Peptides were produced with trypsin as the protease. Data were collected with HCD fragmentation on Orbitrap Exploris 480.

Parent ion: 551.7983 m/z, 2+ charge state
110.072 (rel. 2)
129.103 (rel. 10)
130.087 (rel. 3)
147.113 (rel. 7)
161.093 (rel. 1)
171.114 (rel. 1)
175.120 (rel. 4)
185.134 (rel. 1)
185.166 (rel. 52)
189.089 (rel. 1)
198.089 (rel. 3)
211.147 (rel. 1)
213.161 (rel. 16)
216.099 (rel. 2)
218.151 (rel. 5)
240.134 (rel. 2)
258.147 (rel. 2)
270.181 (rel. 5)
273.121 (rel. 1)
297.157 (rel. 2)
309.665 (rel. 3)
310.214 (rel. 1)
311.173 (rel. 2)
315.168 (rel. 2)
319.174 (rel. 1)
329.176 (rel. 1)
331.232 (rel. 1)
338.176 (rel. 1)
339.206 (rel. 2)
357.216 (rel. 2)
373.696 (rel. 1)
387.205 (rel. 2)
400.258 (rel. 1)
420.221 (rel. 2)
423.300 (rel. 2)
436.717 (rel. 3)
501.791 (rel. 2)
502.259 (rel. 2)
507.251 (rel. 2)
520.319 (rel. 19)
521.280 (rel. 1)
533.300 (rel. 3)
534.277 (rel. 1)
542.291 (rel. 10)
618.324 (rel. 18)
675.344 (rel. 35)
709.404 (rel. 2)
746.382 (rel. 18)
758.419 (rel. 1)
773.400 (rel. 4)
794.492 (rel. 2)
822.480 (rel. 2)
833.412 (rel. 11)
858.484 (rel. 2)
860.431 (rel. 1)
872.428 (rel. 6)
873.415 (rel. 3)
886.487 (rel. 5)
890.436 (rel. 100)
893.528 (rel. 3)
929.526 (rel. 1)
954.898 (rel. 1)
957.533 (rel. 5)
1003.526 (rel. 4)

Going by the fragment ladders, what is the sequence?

The precursor sits at m/z 551.7983 with charge 2+, so the neutral mass is 1101.582 Da.

From a start of water plus a proton (19.018), the y ions read from the C-terminal end:
y1 175.120: +156.102 = R
y3 319.174: +144.054 = a gap consistent with G + S
y4 420.221: +101.047 = T
y6 618.324: +198.103 = a gap consistent with P + T
y7 675.344: +57.020 = G
y8 746.382: +71.038 = A
y9 833.412: +87.030 = S
y10 890.436: +57.024 = G
y11 1003.526: +113.090 = L/I
Remainder from the last y ion to MH+: 99.06 = V

b ions in order from the N-terminus, measured from a proton (1.007):
b2 213.161: +212.154 = a gap consistent with L/I + V
b3 270.181: +57.020 = G
b4 357.216: +87.035 = S

Putting the steps together: VLGSAG[198.103]T[144.054]R. This is not a full sequence. Read L as L or I.

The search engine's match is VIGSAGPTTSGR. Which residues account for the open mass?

198.103 = PT (calculated 198.100)
144.054 = SG (calculated 144.053)
The peptide's calculated mass is 1101.578 Da.

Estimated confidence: confident, 99%
Explained peaks:
* 890.436 = y10
* 185.166 = a2
* 675.344 = y7
* 618.324 = y6
* 746.382 = y8
* 213.161 = b2
* 833.412 = y9
* 872.428 = y10-H2O
* 270.181 = b3
* 1003.526 = y11
* 175.120 = y1
* 309.665 = y6++
* 198.089 = int. GSA-H2O
* 873.415 = y10-NH3
* 436.717 = y10-H2O++
* 240.134 = int. IGS-H2O
* 420.221 = y4
* 258.147 = int. IGS
* 339.206 = b4-H2O
* 357.216 = b4
* 502.259 = y11++
* 216.099 = int. GSA
* 338.176 = y7++
* 319.174 = y3
* 189.089 = int. TS
* 171.114 = int. IG
* 373.696 = y8++
* 273.121 = int. GSAG
* 161.093 = int. TS-CO